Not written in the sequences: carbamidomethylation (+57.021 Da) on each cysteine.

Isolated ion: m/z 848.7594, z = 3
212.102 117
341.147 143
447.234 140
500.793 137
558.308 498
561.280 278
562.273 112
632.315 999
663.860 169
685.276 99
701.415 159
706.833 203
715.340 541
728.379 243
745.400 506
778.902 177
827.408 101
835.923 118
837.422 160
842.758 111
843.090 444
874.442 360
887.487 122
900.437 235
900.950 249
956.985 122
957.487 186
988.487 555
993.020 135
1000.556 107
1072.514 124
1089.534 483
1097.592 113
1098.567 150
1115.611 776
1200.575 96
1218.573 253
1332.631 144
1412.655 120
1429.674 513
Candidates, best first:
1. CGKKKVWLDPNETNEIANANSR	99%
Elemental formula: C107H174N34O36S
Calculated monoisotopic mass: 2543.2551 Da
Intensity explained: 89%
Bonds covered: 12 of 21
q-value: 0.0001
Protein's organism: Homo sapiens
Order taken from the database: C1-V6, W7-L8, A19-R22
Ions assigned:
ion	m/z
internal PN	212.102
internal PNE	341.147
y4	447.234
b8²⁺	500.793
b9²⁺	558.308
y5	561.280
y6	632.315
b11²⁺	663.860
b6	701.415
y13-NH3²⁺	706.833
y13²⁺	715.340
b12²⁺	728.379
y7	745.400
b13²⁺	778.902
b14-NH3²⁺	827.408
b14²⁺	835.923
parent-H2O³⁺	842.758
parent-NH3³⁺	843.090
y8	874.442
b15²⁺	900.437
b16²⁺	956.985
b16²⁺ 13C	957.487
y9	988.487
y10-NH3	1072.514
y10	1089.534
b9-H2O	1097.592
b9	1115.611
y11-H2O	1200.575
y11	1218.573
y12	1332.631
y13-NH3	1412.655
y13	1429.674

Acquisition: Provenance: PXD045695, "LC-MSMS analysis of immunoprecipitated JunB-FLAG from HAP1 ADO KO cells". The sample originates from Homo sapiens. Experimental condition: strain: HAP1; material: cells; genotype: ADO knockout, transfected with JUNB-FLAG plasmid; health: chronic myelogenous leukemia derived cell line; treatment: non-targeting control siRNA; dose: 25 nM siRNA; medium: IMDM; extract: JUNB-FLAG immunoprecipitation (Flag-Trap), Arg-C digest. Note that the data were acquired on Orbitrap Eclipse with HCD fragmentation.